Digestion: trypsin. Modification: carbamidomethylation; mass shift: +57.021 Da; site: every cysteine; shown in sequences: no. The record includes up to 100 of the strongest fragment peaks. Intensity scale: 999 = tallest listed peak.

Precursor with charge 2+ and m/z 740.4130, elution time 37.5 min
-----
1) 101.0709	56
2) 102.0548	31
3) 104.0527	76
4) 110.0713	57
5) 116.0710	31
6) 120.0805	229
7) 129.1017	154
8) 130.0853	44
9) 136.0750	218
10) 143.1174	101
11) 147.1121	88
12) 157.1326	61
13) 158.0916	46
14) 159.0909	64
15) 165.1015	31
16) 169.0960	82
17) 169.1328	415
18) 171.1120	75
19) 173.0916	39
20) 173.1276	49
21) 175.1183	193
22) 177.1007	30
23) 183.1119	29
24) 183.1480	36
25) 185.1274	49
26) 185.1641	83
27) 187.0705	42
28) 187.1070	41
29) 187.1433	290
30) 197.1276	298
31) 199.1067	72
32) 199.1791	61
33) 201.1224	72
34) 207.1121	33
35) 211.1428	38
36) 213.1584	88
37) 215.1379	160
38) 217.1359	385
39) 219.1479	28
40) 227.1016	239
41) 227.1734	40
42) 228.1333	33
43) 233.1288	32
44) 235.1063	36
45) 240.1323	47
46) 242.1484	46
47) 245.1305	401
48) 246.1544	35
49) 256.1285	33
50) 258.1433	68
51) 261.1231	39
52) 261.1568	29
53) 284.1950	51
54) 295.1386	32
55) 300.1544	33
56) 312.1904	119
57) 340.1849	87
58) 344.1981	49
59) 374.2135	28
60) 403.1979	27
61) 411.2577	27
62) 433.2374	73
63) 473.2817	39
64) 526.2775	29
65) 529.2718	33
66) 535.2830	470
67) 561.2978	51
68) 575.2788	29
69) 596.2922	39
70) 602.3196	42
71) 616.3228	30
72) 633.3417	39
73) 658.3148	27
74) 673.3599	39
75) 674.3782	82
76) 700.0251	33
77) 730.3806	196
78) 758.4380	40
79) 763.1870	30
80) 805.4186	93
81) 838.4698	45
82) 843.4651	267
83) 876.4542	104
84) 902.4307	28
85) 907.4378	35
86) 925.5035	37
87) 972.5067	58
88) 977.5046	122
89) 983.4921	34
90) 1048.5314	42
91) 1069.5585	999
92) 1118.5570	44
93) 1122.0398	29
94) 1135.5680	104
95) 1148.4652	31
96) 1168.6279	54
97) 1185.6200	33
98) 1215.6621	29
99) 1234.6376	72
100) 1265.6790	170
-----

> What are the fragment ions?
175.12: y1
246.15: y2
374.21: y3
473.28: y4
602.32: y5
673.36: y6
730.38: y7
843.47: y8
972.51: y9
1069.56: y10
535.28: y10^2+
1168.63: y11
1265.68: y12
633.34: y12^2+
215.14: b2
312.19: b3
411.26: b4
158.09: y1-NH3
526.28: y10-H2O^2+
197.13: b2-H2O
187.14: a2
284.20: a3
242.15: int LGA
300.15: int ELG
340.18: int PEL
101.07: immonium Q
102.05: immonium E

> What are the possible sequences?
TLPVPELGAEVQAR - 99%

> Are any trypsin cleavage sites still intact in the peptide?
There are none.